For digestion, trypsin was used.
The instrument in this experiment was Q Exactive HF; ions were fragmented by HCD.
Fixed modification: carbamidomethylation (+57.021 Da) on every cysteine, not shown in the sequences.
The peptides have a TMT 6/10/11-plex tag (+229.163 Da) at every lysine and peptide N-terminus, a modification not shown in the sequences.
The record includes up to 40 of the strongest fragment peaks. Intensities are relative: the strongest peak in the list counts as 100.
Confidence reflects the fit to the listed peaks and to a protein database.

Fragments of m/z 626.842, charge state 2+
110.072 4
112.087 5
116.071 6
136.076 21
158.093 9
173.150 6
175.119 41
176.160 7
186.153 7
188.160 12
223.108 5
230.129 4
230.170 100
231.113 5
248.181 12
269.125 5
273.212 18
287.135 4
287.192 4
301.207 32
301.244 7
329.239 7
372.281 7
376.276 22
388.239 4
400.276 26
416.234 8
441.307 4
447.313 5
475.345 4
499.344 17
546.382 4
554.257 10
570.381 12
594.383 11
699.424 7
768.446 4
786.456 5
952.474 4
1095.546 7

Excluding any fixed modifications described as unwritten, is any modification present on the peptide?
No, nothing to report.

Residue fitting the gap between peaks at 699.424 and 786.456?
The peaks are 87.032 apart, matching serine (S) with residue mass 87.032.

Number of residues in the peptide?
A total of 9 residues.

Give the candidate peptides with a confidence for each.
  AVVAESYER | confident, 99%

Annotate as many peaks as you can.
112.087,immonium R-17
136.076,immonium Y
158.093,y1-17
175.119,y1
230.170,whole tag
273.212,a1
287.135,y2-17
301.207,b1
372.281,a2
400.276,b2
499.344,b3
554.257,y4
570.381,b4
699.424,b5
768.446,b6-18
786.456,b6
952.474,y8